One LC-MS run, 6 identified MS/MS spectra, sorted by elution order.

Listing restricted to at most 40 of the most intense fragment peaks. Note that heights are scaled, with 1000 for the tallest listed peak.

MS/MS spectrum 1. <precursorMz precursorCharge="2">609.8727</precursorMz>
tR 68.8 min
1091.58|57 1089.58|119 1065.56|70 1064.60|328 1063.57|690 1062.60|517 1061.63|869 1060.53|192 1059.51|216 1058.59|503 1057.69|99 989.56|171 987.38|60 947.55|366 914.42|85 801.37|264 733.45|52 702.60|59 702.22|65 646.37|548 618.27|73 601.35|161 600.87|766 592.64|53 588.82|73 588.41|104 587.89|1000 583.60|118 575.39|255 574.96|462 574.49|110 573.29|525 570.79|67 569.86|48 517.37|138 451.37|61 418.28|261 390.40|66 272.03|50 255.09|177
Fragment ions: {"272.03": "y2", "573.29": "y5", "702.22": "y6", "801.37": "y7", "418.28": "b1", "517.37": "b2", "646.37": "b3", "733.45": "b4", "947.55": "b6", "255.09": "y2-NH3", "390.40": "a1", "618.27": "a3", "600.87": "p-H2O++", "574.49": "y5 iso1"}
Call: [+304.2071]-LVESLTPR
Est. probability: 99%
Alternative assignments: none found
Modifications: a TMTpro tag on the N-terminus; Chemical formula: C48[13C]7H96N12[15N]2O16; Intensity explained: 35%; Neutral mass: 1217.731 Da

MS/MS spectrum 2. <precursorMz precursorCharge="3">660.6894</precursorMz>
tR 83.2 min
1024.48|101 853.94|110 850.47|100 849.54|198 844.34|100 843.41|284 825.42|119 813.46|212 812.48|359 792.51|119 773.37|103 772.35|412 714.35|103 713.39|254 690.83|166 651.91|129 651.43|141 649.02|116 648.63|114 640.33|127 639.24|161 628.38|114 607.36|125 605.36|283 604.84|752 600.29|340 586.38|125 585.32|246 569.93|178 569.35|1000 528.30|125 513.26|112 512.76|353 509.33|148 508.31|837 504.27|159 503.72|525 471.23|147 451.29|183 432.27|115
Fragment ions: {"432.27": "y4", "600.29": "y6", "772.35": "y8", "843.41": "y9", "1024.48": "b6", "512.76": "b6++", "569.35": "b7++", "604.84": "b8++", "690.83": "b10++", "853.94": "b14++", "639.24": "y7-H2O", "773.37": "y8 iso1", "844.34": "y9 iso1"}
Call: [+304.2071]-AM[+15.9949]TWTLLADGPAGTVR
Est. probability: 90%
Alternative assignments: none found
Modifications: a TMTpro tag on the N-terminus and oxidation on M2; Chemical formula: C81[13C]7H143N21[15N]2O26S; Intensity explained: 43%; Neutral mass: 1979.046 Da

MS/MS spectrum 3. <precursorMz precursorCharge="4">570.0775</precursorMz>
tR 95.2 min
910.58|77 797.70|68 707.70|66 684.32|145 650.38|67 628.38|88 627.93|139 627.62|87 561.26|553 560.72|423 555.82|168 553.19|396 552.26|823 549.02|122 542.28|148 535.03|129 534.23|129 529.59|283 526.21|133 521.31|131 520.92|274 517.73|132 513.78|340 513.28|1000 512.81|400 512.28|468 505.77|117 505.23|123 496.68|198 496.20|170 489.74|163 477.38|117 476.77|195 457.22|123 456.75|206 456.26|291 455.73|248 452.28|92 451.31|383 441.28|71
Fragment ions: {"451.31": "y1", "441.28": "y5++", "627.93": "y8++", "797.70": "y11++", "910.58": "b5", "650.38": "b8++", "684.32": "b3 or y9++", "452.28": "y1 iso1"}
Call: [+304.2071]-SYELILLYPTAEEK[+304.2071]
Est. probability: 90%
Alternative assignments: none found
Modifications: a TMTpro tag on the N-terminus and a TMTpro tag on K14; Chemical formula: C94[13C]14H171N17[15N]4O31; Intensity explained: 11%; Neutral mass: 2276.281 Da

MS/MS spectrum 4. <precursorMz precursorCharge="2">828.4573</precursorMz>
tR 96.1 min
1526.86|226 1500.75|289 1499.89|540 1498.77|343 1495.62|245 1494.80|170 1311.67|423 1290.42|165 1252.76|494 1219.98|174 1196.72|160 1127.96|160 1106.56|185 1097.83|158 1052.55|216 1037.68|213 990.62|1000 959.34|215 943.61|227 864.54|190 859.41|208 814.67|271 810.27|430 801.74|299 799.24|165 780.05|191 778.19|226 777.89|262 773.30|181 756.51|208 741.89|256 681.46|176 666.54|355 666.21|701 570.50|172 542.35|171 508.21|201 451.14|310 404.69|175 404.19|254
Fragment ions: {"990.62": "y9", "1252.76": "y11", "404.19": "b1", "666.21": "b3", "1196.72": "b8", "1311.67": "b9"}
Call: [+304.2071]-VFDAAQFIDAVR
Est. probability: 90%
Alternative assignments: none found
Modifications: a TMTpro tag on the N-terminus; Chemical formula: C70[13C]7H119N17[15N]2O21; Intensity explained: 28%; Neutral mass: 1654.900 Da

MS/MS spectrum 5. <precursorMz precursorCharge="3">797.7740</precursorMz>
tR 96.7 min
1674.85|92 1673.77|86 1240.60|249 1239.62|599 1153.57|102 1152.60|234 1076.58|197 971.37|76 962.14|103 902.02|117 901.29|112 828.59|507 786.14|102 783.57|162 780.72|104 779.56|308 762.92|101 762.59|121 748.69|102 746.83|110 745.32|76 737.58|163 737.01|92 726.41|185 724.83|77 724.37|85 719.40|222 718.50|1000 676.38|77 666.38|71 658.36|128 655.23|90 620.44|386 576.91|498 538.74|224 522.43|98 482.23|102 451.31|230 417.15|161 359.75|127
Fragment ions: {"451.31": "y1", "522.43": "y2", "718.50": "y4", "359.75": "y4++", "1152.60": "y8", "576.91": "y8++", "658.36": "y9++", "482.23": "b6++", "1076.58": "b7", "538.74": "b7++", "1239.62": "b8", "620.44": "b8++", "1673.77": "b12", "971.37": "b15++", "779.56": "y11-H2O++", "746.83": "b11-H2O++", "828.59": "b12-H2O++", "962.14": "b15-H2O++", "719.40": "y4 iso1", "1153.57": "y8 iso1", "1240.60": "b8 iso1", "1674.85": "b12 iso1"}
Call: [+304.2071]-DPLEGFLYPSSYPVAK[+304.2071]
Est. probability: 90%
Alternative assignments: none found
Modifications: a TMTpro tag on the N-terminus and a TMTpro tag on K16; Chemical formula: C101[13C]14H173N19[15N]4O31; Intensity explained: 74%; Neutral mass: 2390.300 Da

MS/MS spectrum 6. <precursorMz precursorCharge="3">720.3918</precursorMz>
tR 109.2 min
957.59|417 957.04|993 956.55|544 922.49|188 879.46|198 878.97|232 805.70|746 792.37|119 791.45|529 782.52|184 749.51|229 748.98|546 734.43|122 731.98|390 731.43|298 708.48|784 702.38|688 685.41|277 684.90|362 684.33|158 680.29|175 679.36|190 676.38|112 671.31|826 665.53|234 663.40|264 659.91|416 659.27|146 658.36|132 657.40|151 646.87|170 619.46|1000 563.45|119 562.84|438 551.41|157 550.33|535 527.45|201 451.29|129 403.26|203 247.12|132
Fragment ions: {"403.26": "y3", "550.33": "y4", "734.43": "y6", "791.45": "y7", "922.49": "y8", "527.45": "b8++", "562.84": "b9++", "619.46": "b10++", "684.90": "b11++", "805.70": "b14++", "878.97": "b15++", "663.40": "y5 or b4", "748.98": "y14++ or b13++", "551.41": "y4 iso1"}
Call: [+304.2071]-TLGSSFGVAIMGALFNNR
Est. probability: 90%
Alternative assignments: none found
Modifications: a TMTpro tag on the N-terminus; Chemical formula: C90[13C]7H156N24[15N]2O27S; Intensity explained: 40%; Neutral mass: 2158.154 Da

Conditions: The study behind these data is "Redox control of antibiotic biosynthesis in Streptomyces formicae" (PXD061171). organism=Streptomyces formicae. Conditions of this sample: material: whole-cell biomass; medium: SFM agar; time: 5 days growth. Proteins were subjected to digestion with trypsin. Fragmentation by CID; spectra measured on Orbitrap Eclipse. Low-resolution MS/MS; allow 0.5 m/z on fragment masses.